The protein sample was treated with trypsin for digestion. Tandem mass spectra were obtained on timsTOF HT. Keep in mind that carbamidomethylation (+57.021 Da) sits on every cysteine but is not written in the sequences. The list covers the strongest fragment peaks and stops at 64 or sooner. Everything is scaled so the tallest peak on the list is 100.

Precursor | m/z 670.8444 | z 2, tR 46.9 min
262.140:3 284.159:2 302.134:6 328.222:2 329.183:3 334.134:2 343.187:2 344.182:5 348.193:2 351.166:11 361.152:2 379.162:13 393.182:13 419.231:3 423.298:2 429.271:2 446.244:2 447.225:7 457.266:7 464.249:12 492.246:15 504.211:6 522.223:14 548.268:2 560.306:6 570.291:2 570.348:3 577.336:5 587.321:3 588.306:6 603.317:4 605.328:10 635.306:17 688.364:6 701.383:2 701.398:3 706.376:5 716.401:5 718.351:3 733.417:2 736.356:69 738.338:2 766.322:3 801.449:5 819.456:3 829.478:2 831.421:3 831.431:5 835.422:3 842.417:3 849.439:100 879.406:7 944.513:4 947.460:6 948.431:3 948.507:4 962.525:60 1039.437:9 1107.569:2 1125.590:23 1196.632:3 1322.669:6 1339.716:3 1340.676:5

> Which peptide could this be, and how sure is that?
SGAYLLTLEMKD, 0.99

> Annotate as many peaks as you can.
262.140 -> y_2+, 328.222 -> LLT internal, 344.182 -> TLE internal, 348.193 -> AYL internal, 351.166 -> a_4+, 361.152 -> b_4-H2O+, 379.162 -> b_4+, 393.182 -> y_3+, 457.266 -> LTLE internal, 464.249 -> a_5+, 492.246 -> b_5+, 504.211 -> y_4-H2O+, 522.223 -> y_4+, 577.336 -> a_6+, 587.321 -> b_6-H2O+, 605.328 -> b_6+, 635.306 -> y_5+, 688.364 -> b_7-H2O+, 706.376 -> b_7+, 718.351 -> y_6-H2O+, 736.356 -> y_6+, 801.449 -> b_8-H2O+, 819.456 -> b_8+, 831.431 -> y_7-H2O+, 849.439 -> y_7+, 944.513 -> y_8-H2O+, 948.507 -> b_9+, 962.525 -> y_8+, 1107.569 -> y_9-H2O+, 1125.590 -> y_9+, 1196.632 -> y_10+, 1340.676 -> p+

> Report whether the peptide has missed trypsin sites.
1 (after K11).

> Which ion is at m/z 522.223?
The signal at m/z 522.223 is annotated y_4+: the last 4 residues (EMKD), charge 1+.

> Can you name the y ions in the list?
y2, y3, y4, y5, y6, y7, y8, y9 and y10.

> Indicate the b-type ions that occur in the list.
b4, b5, b6, b7, b8 and b9.